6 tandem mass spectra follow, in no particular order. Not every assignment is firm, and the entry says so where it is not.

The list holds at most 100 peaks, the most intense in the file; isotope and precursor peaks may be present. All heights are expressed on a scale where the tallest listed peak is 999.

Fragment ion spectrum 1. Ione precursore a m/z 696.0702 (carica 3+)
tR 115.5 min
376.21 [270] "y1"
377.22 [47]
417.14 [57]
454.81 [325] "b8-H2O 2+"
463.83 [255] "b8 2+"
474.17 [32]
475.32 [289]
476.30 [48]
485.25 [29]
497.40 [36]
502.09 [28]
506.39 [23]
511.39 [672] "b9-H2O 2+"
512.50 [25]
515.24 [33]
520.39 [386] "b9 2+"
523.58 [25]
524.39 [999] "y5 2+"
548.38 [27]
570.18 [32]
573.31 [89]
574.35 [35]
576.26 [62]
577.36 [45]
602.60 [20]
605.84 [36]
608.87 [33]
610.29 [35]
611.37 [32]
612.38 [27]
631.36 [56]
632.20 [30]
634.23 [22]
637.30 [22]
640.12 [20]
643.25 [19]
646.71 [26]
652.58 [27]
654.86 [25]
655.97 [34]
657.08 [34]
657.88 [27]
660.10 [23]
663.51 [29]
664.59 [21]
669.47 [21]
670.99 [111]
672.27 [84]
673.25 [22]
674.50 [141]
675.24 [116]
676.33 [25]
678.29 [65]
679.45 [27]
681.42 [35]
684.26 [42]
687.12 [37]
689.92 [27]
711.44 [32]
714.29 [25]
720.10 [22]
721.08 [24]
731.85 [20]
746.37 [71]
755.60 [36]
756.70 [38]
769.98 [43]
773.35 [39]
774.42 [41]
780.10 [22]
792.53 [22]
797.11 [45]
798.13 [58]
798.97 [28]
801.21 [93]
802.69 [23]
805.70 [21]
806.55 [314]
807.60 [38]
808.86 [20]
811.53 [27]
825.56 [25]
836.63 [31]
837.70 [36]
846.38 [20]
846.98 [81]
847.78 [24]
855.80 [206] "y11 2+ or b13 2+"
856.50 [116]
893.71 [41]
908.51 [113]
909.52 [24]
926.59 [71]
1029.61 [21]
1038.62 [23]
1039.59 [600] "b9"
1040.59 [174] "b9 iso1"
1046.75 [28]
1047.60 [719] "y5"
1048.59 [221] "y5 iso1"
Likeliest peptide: YNVSTTPYLQSVK(+229.16)K(+229.16)
Confidence: 0.35

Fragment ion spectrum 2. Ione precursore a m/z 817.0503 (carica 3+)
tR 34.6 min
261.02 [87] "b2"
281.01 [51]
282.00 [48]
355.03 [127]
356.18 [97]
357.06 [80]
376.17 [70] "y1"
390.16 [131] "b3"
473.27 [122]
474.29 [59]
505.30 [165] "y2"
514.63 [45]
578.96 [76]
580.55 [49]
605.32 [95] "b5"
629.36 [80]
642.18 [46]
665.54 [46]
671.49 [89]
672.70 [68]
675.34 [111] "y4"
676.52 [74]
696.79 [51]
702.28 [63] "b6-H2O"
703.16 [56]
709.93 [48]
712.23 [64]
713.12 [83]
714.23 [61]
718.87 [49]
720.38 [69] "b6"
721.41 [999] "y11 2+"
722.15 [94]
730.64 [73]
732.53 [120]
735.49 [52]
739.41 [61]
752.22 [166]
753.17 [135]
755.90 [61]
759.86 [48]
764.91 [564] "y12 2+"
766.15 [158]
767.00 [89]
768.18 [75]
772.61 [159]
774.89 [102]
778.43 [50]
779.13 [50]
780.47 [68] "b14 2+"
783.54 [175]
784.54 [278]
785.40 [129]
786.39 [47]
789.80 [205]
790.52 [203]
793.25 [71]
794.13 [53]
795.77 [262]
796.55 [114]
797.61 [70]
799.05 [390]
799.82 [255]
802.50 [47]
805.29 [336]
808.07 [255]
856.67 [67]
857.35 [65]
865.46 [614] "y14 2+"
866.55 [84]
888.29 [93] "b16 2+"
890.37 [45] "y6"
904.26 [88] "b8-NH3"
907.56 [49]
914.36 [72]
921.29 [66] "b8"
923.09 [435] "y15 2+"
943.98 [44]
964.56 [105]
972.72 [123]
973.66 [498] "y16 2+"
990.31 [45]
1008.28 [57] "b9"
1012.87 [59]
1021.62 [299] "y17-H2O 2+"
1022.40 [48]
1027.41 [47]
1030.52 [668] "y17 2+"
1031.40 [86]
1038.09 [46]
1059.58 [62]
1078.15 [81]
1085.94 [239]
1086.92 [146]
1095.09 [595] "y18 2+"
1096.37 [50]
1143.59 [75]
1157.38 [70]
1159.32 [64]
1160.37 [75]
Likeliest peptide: M(+15.99)LENTDNSSPSTEHSQGLEK(+229.16)
Confidence: 0.99
Calculated monoisotopic mass: 2448.1278 Da
Protein match: Zinc finger CCCH-type antiviral protein 1-like (ZC3HAV1L, Q96H79)
Protein positions: 249-268

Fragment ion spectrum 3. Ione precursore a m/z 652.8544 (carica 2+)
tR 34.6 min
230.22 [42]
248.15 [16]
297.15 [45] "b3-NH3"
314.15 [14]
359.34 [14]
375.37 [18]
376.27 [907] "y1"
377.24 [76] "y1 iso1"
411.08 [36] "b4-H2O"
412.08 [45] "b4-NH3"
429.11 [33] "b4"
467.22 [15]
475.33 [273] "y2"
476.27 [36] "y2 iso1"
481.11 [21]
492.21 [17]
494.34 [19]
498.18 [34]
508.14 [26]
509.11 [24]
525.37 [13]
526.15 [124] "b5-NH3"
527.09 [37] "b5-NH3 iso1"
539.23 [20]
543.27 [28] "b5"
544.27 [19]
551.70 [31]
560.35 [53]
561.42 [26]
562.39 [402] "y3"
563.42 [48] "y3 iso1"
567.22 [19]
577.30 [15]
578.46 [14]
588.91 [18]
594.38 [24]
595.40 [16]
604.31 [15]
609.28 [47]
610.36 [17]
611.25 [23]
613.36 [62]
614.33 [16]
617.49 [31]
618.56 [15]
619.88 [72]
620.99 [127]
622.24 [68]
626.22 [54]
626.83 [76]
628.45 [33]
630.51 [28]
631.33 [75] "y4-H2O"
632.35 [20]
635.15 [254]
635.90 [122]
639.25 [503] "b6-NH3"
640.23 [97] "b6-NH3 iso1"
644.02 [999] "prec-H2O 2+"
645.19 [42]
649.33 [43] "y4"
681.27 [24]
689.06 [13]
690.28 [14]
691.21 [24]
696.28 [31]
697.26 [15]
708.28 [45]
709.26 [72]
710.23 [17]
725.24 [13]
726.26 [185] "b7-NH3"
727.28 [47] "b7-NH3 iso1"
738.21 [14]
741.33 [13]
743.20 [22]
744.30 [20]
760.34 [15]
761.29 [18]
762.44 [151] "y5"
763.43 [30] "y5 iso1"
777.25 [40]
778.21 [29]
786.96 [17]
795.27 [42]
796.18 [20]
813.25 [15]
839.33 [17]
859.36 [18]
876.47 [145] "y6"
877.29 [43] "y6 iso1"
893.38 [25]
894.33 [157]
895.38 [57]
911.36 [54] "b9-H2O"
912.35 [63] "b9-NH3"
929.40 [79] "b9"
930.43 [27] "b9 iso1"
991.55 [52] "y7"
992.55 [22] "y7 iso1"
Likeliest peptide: QGQDNLSSVK(+229.16)
Confidence: 0.99
Calculated monoisotopic mass: 1303.6935 Da
Protein match: Endoplasmic reticulum resident protein 29 (ERP29, P30040)
Protein positions: 183-192

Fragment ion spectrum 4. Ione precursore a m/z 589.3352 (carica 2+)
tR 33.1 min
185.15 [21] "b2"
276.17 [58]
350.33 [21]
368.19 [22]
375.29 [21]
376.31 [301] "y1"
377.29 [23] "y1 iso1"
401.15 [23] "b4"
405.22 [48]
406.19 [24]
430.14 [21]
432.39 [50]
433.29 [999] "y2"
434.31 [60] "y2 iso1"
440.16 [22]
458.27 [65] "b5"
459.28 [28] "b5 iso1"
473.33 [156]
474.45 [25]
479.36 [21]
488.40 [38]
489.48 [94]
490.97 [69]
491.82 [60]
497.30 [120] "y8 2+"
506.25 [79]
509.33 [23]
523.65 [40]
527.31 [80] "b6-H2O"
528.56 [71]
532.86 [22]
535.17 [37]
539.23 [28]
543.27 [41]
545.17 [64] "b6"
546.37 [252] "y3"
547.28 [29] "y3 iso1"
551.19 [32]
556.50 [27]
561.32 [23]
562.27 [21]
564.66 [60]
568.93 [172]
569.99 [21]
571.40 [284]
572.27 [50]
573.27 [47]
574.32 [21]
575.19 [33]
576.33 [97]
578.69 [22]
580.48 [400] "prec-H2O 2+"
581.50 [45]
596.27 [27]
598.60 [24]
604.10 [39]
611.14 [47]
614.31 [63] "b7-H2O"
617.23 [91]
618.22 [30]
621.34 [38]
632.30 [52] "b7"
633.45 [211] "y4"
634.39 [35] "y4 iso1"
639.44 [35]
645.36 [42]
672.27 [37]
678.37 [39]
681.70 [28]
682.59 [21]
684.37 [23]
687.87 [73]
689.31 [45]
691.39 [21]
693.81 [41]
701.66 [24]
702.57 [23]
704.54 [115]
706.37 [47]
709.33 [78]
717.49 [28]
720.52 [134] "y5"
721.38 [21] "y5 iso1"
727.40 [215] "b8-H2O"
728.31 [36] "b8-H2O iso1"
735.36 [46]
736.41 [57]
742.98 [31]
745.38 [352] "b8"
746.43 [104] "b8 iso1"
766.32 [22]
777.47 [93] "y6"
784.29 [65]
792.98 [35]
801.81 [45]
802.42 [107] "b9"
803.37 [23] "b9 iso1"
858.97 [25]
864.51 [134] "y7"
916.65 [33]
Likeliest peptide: LAESGSSLGK(+229.16)
Confidence: 0.99
Calculated monoisotopic mass: 1176.6553 Da
Protein match: FAD synthase (FLAD1, Q8NFF5)
Protein positions: 369-378

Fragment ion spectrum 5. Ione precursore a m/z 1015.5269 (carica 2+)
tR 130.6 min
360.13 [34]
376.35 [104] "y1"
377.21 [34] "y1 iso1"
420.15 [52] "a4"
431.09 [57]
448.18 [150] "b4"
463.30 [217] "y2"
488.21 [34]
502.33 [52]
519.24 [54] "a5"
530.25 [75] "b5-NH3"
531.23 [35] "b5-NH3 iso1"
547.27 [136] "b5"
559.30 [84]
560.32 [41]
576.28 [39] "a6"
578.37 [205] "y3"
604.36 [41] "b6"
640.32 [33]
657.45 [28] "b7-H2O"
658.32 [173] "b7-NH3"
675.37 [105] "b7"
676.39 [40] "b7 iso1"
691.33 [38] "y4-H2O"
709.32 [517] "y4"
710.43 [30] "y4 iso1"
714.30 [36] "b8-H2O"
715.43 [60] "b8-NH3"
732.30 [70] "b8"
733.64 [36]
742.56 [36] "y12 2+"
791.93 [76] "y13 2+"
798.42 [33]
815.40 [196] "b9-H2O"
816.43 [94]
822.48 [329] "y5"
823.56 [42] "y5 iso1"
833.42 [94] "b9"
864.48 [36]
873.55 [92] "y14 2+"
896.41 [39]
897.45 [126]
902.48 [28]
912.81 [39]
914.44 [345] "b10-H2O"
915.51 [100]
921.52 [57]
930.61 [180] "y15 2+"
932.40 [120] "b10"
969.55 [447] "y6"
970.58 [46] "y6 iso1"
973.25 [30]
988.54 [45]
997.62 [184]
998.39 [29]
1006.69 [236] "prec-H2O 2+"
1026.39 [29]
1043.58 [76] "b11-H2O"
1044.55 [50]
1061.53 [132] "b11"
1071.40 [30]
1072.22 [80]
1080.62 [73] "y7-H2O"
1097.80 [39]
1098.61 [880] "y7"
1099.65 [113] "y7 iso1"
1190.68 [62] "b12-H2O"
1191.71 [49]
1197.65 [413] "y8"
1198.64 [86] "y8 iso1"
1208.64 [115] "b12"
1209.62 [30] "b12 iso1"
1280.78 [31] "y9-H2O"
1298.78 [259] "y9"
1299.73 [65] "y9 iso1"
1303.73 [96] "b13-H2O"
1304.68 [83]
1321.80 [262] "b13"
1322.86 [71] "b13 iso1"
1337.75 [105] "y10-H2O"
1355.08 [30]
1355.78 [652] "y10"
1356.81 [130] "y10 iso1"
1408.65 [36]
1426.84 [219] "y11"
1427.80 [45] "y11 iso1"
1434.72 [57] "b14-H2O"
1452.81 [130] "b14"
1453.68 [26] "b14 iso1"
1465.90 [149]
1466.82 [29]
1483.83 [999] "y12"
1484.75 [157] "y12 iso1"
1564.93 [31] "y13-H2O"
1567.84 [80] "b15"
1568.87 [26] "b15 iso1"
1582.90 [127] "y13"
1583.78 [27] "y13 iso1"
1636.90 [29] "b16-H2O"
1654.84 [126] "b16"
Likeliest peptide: AVNYVGAGTVEFIMDSK(+229.16)
Confidence: 0.99
Calculated monoisotopic mass: 2029.0393 Da
Protein match: Methylcrotonoyl-CoA carboxylase subunit alpha, mitochondrial (MCCC1, Q96RQ3)
Protein positions: 312-328

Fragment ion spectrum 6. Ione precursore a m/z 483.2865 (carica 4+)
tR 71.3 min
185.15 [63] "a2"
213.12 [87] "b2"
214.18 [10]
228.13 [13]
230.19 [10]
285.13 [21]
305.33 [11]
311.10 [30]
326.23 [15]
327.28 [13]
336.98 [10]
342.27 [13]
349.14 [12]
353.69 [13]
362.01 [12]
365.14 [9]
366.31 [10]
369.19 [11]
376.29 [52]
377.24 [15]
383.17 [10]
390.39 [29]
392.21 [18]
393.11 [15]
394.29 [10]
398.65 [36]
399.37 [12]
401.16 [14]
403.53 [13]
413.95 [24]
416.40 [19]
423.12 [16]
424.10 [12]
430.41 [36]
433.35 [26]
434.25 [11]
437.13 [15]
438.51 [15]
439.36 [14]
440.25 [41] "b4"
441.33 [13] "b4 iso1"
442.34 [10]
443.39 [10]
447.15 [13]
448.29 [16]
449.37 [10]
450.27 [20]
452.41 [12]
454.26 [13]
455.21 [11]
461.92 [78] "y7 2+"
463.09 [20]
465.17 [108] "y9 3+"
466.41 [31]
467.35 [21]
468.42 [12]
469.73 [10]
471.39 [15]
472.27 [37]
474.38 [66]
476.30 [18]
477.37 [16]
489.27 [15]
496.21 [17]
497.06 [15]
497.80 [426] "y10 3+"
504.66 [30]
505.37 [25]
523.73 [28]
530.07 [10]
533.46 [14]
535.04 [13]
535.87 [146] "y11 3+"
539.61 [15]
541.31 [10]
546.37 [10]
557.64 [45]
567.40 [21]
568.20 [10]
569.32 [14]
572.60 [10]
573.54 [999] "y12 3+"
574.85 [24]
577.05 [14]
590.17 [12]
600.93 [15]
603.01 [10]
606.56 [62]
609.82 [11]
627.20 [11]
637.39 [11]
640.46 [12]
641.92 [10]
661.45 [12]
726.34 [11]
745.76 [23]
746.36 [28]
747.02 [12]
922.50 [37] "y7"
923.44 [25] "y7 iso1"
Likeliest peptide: IVLNPNK(+229.16)PVVEWHR
Confidence: 0.99
Calculated monoisotopic mass: 1929.1151 Da
Protein match: ADP-dependent glucokinase (ADPGK, Q9BRR6)
Protein positions: 444-457

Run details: Sample source (organism): Homo sapiens. Sample conditions: strain: SH-SY5Y; material: cell lysate; extract: streptavidin enrichment of probe-labelled proteins. Enzymatic digestion was performed using trypsin. Spectra were recorded on Orbitrap Fusion Lumos using CID fragmentation. Low-resolution MS/MS; allow 0.5 m/z on fragment masses.